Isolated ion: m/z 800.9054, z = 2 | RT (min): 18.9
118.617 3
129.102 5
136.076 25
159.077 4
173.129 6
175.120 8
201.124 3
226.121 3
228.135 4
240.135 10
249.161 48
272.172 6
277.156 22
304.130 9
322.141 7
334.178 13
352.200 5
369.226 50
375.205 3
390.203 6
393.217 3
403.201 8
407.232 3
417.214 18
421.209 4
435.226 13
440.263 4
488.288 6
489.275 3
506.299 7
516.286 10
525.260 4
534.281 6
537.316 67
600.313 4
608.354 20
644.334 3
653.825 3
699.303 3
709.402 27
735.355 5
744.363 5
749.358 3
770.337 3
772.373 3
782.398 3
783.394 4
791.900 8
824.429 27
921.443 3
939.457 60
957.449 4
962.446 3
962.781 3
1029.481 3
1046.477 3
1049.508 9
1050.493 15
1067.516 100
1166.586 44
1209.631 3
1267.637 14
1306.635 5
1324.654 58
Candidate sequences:
#1 LYGTVQDDTAPAPPR (99%)
Modifications: none
Chemical formula: C70H109N19O24
Matched intensity: 89%
Bond coverage: 14 of 14
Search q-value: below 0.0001
Protein: Bifunctional NAD(P)H-hydrate repair enzyme (nnrD, Q72AT1)
Species: Nitratidesulfovibrio vulgaris
Residues whose order the peaks leave open: none
Peak identities: 136.076: immonium Y, 159.077: int(GT), 173.129: int(TV-CO), 175.120: y1, 201.124: int(TV), 228.135: int(VQ), 240.135: int(APA), 249.161: a2, 272.172: y2, 277.156: b2, 304.130: int(YGT-H2O), 322.141: int(YGT), 334.178: b3, 352.200: y3-NH3, 369.226: y3, 407.232: a4, 417.214: b4-H2O, 421.209: int(YGTV), 435.226: b4, 440.263: y4, 516.286: b5-H2O, 525.260: y10-H2O++, 537.316: y5, 608.354: y6, 653.825: y13-H2O++, 709.402: y7, 735.355: y14-H2O++, 744.363: y14++, 791.900: prec-H2O++, 824.429: y8, 921.443: y9-H2O, 939.457: y9, 1046.477: b10-H2O, 1049.508: y10-H2O, 1050.493: y10-NH3, 1067.516: y10, 1166.586: y11, 1267.637: y12, 1306.635: y13-H2O, 1324.654: y13

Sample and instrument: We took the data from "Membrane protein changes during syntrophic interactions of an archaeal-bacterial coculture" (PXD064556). Species listed for the study: Nitratidesulfovibrio vulgaris str. Hildenborough and Methanococcus maripaludis S2. The sample: material: whole cells; medium: CCMA medium, anaerobic, 37 °C; time: stationary phase. For digestion, trypsin was used. Instrument: Orbitrap Exploris 480, HCD.